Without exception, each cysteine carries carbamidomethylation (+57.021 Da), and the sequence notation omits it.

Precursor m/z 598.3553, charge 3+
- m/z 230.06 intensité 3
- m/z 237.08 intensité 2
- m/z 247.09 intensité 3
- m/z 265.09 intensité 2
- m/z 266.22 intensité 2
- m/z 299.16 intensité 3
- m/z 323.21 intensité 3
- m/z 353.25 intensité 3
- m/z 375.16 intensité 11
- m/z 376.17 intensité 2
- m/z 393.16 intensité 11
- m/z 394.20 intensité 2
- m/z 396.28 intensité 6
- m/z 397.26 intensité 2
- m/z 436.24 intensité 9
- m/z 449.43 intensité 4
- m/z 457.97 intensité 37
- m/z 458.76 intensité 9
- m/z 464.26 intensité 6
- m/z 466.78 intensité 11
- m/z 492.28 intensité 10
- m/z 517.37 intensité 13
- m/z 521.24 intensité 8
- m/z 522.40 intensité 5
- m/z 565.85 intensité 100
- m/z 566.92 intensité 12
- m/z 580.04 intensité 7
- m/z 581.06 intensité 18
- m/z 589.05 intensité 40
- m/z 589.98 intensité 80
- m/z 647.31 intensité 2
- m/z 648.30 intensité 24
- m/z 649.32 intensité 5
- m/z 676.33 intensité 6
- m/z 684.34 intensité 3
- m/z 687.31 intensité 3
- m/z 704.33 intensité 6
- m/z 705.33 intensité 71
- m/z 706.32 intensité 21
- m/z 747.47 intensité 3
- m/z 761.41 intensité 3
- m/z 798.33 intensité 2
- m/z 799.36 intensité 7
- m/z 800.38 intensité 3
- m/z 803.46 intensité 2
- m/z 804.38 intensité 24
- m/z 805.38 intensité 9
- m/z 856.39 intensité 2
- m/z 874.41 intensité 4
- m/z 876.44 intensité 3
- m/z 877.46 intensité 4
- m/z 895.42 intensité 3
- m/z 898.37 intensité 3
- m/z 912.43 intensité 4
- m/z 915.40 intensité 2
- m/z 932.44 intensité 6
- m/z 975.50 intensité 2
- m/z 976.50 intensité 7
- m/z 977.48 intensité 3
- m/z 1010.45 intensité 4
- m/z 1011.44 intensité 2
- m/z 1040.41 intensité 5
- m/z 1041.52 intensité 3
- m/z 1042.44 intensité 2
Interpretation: TVPSDNAVNPAILKLLK 85%
Mods: none; Chemical formula: C81H141N21O24; Theoretical neutral mass: 1792.0458 Da; Matched intensity: 24%; Protein match: Gamma-aminobutyric acid type B receptor subunit 2 (GABBR2, O75899); Protein positions: 175-191; Taxon: Homo sapiens; Order taken from the database: T1-S4, D5-V8, P10-K17
Peak labels: 393.16 is b8^2+; 589.98 is b12^2+ or y11^2+; 705.33 is y13^2+; 898.37 is b9

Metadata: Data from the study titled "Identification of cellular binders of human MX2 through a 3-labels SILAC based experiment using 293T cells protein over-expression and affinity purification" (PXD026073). Sample: Homo sapiens. Recorded for this sample: strain: 293T; material: cell lysate; extract: streptavidin affinity purification. Digestion protease: trypsin. Instrument = LTQ Orbitrap Velos. Fragment m/z values are accurate only to about 0.5.